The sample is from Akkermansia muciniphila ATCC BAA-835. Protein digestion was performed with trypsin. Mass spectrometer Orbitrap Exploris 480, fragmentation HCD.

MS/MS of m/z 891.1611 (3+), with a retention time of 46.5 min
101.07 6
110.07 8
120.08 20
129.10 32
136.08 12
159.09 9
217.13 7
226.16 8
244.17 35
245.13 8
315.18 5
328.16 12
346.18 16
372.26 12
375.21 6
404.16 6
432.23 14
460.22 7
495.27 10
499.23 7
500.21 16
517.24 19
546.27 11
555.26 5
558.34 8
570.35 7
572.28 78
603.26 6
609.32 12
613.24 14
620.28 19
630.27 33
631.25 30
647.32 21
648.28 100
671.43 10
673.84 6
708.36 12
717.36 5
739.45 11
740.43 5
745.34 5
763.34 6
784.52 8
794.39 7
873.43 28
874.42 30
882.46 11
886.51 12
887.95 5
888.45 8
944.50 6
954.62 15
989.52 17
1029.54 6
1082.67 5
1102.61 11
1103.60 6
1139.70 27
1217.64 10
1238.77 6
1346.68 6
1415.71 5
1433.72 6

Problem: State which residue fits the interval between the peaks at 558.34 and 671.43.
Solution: Here the gap is 113.09, a match for leucine or isoleucine (L/I) with its residue mass of 113.08.

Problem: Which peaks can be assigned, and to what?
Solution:
| m/z | ion |
|---|---|
| 244.17 | y2 |
| 129.10 | y1-H2O |
| 1139.70 | y10 |
| 120.08 | imm(F) |
| 989.52 | b9 |
| 954.62 | y8 |
| 708.36 | b13-H2O²⁺ |
| 609.32 | b11²⁺ |
| 886.51 | b8 |
| 372.26 | y3 |
| 1102.61 | b10 |
| 739.45 | b7 |
| 1217.64 | b11 |
| 671.43 | y5 |
| 495.27 | b9²⁺ |
| 159.09 | imm(W) |
| 558.34 | y4 |
| 226.16 | y2-H2O |
| 888.45 | b17²⁺+i |
| 784.52 | y6 |
| 570.35 | y10²⁺ |
| 1238.77 | y11 |
| 944.50 | b18²⁺ |
| 1433.72 | b13 |
| 673.84 | b12²⁺ |
| 1346.68 | b12 |
| 101.07 | imm(Q) |
| 887.95 | b17²⁺ |
| 717.36 | b13²⁺ |
| 1415.71 | b13-H2O |
| 1082.67 | y9 |

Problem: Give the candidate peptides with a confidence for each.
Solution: LGRELGLFCIDESVGQGLILWKPK
Match confidence: almost certain
Next best: none

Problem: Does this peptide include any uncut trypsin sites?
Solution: 1 missed, following R3.

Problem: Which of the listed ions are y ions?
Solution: y2, y3, y4, y5, y6, y8, y9, y10 and y11.